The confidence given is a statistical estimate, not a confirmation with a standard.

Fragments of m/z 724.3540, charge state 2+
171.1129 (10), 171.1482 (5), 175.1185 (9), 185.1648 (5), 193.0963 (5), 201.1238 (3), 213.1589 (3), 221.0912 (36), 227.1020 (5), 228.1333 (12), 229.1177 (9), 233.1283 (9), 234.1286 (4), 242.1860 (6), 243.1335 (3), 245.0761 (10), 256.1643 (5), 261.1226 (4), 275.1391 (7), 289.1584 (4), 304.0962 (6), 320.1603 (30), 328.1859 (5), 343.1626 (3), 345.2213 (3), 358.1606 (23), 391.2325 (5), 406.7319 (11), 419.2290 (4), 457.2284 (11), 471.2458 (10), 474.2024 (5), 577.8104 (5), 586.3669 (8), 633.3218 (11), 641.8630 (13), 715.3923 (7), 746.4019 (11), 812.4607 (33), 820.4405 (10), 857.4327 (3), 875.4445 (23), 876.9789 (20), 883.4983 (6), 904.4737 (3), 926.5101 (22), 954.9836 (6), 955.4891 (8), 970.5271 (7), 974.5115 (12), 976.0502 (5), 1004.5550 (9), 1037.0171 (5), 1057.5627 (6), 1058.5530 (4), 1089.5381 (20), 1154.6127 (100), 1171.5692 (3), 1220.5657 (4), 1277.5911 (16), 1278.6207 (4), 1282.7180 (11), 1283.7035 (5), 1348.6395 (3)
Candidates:
- VAGMDVELTVEER (99%)
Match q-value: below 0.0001
Protein match: 14-3-3 protein epsilon (LOC100753603, A0A8C2LRM9)
Residues: 30-42
Protein's organism: Cricetulus griseus
Precursor neutral mass: 1446.693 Da
Order taken from the database: T9-E12
Assignments:
mz,ion
171.1129,b2
175.1185,y1
228.1333,b3
304.0962,int GMD
358.1606,int VEE
457.2284,int DVEL
474.2024,b5
633.3218,y5
746.4019,y6
857.4327,y7-18
875.4445,y7
974.5115,y8
1089.5381,y9
1277.5911,y11
1348.6395,y12
Probably co-isolated: YGVVLDEIKPSSAPELQAVR (3+, m/z 724.39): b2 221.0912, b3 320.1603, y3 345.2213, b4 419.2290, y5 586.3669, y7 812.4607, y8 883.4983, y9 970.5271, y10 1057.5627, y11 1154.6127

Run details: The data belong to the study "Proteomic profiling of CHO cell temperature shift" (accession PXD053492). Species: Cricetulus griseus. The sample: strain: CHO-K1 (monoclonal antibody producing); material: cells; medium: SFM-II; treatment: temperature shift to 31 °C. Peptides were generated by digestion with trypsin. Run on Orbitrap Eclipse, fragmented with HCD.